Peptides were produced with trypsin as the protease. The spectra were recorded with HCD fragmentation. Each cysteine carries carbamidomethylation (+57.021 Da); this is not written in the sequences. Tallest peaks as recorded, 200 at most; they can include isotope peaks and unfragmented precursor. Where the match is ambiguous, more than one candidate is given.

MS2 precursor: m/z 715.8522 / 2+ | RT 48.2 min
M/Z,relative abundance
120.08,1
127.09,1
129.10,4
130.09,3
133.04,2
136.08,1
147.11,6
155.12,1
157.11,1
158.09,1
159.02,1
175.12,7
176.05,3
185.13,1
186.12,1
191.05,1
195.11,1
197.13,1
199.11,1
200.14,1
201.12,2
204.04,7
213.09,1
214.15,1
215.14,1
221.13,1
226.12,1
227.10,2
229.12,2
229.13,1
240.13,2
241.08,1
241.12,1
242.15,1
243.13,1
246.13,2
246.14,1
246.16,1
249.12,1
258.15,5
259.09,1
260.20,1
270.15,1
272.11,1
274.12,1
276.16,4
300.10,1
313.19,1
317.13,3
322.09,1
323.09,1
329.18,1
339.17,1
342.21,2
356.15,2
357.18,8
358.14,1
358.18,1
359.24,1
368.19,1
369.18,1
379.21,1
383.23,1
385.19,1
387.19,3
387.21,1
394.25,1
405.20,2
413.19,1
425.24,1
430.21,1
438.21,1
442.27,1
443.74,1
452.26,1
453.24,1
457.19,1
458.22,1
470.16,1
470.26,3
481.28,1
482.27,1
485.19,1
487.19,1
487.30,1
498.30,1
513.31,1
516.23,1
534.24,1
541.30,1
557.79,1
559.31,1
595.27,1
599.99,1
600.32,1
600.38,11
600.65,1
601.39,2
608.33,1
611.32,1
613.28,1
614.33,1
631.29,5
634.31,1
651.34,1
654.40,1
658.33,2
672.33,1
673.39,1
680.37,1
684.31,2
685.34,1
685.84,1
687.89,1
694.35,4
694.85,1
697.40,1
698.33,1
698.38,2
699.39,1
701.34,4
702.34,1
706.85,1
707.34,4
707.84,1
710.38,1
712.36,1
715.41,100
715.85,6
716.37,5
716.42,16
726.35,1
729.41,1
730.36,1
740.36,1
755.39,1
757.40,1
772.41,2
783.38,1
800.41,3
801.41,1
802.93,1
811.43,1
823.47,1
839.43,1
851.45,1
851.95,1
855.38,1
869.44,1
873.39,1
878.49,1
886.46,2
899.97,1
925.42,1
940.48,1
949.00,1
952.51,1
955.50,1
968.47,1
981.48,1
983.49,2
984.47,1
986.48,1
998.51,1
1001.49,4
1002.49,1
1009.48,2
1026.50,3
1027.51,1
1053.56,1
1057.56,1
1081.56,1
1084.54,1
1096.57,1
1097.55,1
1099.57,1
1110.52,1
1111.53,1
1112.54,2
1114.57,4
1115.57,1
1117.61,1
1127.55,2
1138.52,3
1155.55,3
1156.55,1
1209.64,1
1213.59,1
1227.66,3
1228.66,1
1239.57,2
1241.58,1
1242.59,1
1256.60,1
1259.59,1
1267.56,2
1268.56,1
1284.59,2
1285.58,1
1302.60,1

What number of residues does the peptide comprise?
The peptide is 11 residues long.

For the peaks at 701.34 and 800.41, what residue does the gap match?
Here the gap is 99.07, a match for valine (V) with its residue mass of 99.07.

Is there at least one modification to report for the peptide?
Yes, record carbamylation on the N-terminus.

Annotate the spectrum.
204.04  b1
715.85  p²⁺
147.11  y1
258.15  y2-H2O
631.29  y5
707.34  p-NH3²⁺
129.10  y1-H2O
701.34  b5
1114.57  y9
276.16  y2
1001.49  y8
130.09  y1-NH3
317.13  b2
1155.55  b9
176.05  a1
1138.52  b9-NH3
387.19  y3-H2O
800.41  b6
1227.66  y10
1026.50  b8
772.41  a6
133.04  imm C(cam)
201.12  internal LD-CO
1009.48  b8-NH3
1284.59  b10
356.15  internal PEE
684.31  b5-NH3
229.12  internal LD
886.46  y7
405.20  y3
1127.55  a9
1267.56  b10-NH3
227.10  internal PE
783.38  b6-NH3
998.51  a8
443.74  y7²⁺
1256.60  a10
1096.57  y9-H2O
613.28  y5-H2O
485.19  internal PEEE
557.79  y9²⁺
706.85  p-H2O²⁺
984.47  y8-NH3
534.24  y4
1097.55  y9-NH3
199.11  internal PE-CO
1209.64  y10-H2O
614.33  y10²⁺
241.08  internal EE-H2O
516.23  y4-H2O
730.36  y6
482.27  internal RVPE
707.84  p-NH3²⁺+i
259.09  internal EE
1002.49  y8+i
1228.66  y10+i
1115.57  y9+i
1156.55  b9+i
1027.51  b8+i
869.44  y7-NH3
197.13  internal VP
1268.56  b10-NH3+i
498.30  internal LLDR
702.34  b5+i
801.41  b6+i
430.21  b3

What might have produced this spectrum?
[+43.0058]-CLLDRVPEEEK
ID confidence: very high